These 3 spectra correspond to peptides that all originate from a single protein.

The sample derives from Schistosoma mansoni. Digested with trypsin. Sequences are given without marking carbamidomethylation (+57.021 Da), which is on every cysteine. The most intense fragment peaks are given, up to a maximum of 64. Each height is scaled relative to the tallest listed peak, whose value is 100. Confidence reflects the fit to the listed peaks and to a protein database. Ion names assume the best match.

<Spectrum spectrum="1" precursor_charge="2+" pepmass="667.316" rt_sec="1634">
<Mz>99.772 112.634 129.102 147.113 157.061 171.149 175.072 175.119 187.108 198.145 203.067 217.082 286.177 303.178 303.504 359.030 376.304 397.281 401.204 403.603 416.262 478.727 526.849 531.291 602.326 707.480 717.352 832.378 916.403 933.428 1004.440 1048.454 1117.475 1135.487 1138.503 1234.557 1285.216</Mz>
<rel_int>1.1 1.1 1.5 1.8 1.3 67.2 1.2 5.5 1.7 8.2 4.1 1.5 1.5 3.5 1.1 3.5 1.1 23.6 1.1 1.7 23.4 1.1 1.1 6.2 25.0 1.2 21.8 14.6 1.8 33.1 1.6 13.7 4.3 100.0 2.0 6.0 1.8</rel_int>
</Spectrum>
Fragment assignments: 175.119 (y1 +R); 303.178 (y2 +Q); 416.262 (y3 +L); 531.291 (y4 +D); 602.326 (y5 +A); 717.352 (y6 +D); 832.378 (y7 +D); 933.428 (y8 +T); 1048.454 (y9 +D); 1135.487 (y10 +S); 1234.557 (y11 +V); 286.177 (b3 +VVS); 401.204 (b4 +D); 916.403 (y8-NH3); 1117.475 (y10-H2O); 171.149 (a2); 175.072 (internal-SD-CO); 187.108 (internal-VS); 203.067 (internal-SD); 217.082 (internal-DT)
Sequence: VVSDTDDADLQR
Est. probability: 0.99

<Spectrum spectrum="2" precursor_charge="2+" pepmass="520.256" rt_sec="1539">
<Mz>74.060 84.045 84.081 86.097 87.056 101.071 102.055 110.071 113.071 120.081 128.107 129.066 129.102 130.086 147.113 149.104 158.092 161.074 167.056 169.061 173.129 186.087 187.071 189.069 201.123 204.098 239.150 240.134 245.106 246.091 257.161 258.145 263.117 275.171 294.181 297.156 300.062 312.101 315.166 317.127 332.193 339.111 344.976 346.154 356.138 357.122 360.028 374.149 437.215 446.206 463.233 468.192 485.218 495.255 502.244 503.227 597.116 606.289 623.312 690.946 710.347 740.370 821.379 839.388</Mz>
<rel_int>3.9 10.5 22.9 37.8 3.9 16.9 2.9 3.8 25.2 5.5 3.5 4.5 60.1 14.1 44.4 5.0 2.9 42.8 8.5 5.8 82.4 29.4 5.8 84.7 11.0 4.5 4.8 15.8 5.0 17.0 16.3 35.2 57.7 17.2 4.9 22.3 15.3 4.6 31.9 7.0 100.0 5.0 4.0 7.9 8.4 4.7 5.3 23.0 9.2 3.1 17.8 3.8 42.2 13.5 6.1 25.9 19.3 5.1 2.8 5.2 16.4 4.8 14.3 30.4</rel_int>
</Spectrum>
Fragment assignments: 147.113 (y1 +K); 294.181 (y2 +F); 495.255 (y5 +GGS); 623.312 (y6 +Q); 710.347 (y7 +S); 839.388 (y8 +E); 201.123 (b2 +SI); 129.102 (y1-H2O); 130.086 (y1-NH3); 606.289 (y6-NH3); 821.379 (y8-H2O); 173.129 (a2); 84.045 (imm(E-H2O)); 84.081 (imm(K-NH3)); 86.097 (imm(L/I)); 101.071 (imm(Q)); 102.055 (imm(E)); 120.081 (imm(F))
Sequence: SIESQGGSFK
Est. probability: 0.99

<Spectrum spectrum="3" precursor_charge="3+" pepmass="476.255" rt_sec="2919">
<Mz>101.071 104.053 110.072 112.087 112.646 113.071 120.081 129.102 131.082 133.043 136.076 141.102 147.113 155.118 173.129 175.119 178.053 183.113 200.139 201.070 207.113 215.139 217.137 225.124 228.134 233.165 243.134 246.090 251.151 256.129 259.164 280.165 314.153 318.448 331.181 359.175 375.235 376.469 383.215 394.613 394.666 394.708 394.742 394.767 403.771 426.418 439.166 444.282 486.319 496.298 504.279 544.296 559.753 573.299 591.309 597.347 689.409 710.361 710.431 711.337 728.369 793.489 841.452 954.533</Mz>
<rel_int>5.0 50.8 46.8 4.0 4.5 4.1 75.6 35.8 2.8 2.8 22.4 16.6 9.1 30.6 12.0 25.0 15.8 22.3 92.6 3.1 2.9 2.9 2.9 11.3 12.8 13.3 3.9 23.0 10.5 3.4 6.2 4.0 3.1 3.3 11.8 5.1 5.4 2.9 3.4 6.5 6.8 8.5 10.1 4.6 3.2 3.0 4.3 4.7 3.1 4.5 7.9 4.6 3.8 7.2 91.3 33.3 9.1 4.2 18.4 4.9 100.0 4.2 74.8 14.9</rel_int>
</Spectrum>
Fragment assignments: 175.119 (y1 +R); 375.235 (y3 +LS); 504.279 (y4 +E); 591.309 (y5 +S); 728.369 (y6 +H); 841.452 (y7 +L); 954.533 (y8 +I); 228.134 (b2 +NI); 573.299 (y5-H2O); 710.361 (y6-H2O); 711.337 (y6-NH3); 200.139 (a2); 215.139 (internal-EL-CO); 225.124 (internal-EL-H2O); 243.134 (internal-EL); 246.090 (internal-GGM); 251.151 (internal-LH); 359.175 (internal-IGGM); 104.053 (imm(M)); 110.072 (imm(H)); 112.087 (imm(R-NH3))
Sequence: NIGGMILHSELSR
Est. probability: 0.99

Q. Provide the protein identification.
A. Eukaryotic translation initiation factor 2 subunit 1 (Q95W35).

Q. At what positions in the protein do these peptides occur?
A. NIGGMILHSELSR (40-52), SIESQGGSFK (259-268), VVSDTDDADLQR (275-286).

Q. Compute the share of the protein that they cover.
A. 35 of 328 residues; coverage 11%.